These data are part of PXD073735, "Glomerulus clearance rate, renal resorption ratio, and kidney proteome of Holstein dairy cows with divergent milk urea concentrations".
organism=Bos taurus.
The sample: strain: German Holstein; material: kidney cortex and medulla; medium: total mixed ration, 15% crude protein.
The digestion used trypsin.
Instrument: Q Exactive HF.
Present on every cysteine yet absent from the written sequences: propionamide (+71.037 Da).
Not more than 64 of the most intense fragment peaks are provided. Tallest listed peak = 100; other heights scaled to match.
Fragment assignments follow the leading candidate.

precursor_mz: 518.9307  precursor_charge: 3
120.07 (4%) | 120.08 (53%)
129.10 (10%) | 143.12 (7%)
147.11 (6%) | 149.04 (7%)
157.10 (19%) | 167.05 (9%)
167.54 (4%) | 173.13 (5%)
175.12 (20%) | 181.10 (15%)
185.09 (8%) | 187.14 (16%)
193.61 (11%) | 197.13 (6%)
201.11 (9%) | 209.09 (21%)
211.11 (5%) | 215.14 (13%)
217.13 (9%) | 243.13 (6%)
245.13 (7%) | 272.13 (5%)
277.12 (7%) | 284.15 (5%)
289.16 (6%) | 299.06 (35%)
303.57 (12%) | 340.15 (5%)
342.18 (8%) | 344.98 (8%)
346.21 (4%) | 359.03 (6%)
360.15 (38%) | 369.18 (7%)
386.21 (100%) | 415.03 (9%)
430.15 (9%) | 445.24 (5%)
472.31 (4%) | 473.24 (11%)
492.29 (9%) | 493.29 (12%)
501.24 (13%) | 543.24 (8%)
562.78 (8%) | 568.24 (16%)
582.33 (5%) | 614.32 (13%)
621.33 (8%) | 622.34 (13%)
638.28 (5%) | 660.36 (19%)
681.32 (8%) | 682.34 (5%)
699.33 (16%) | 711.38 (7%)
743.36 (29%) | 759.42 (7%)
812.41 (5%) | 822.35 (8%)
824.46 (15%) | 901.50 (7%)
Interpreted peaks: imm(F) at 120.08 | y1 at 175.12 | y3++ at 193.61 | b2-H2O at 209.09 | int PF-CO at 217.13 | int PF at 245.13 | y2-NH3 at 272.13 | y2 at 289.16 | int PPF at 342.18 | int PFD at 360.15 | y3-NH3 at 369.18 | y3 at 386.21 | int PFDL at 473.24 | y4 at 501.24 | b5-H2O at 568.24 | y5 at 614.32 | b6-H2O at 681.32 | b6 at 699.33 | y6 at 743.36 | b7 at 812.41
Sequence: EPPFDLIELDPNR
Match confidence: secure
Mods: none; Elemental formula: C70H107N17O23; Calculated mass: 1553.7726 Da; Error: -1.5 ppm; Explained intensity: 50%; Cleavages seen: 7 of 12; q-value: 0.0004; Protein's organism: Bos taurus; Residues whose order the peaks leave open: E1-L6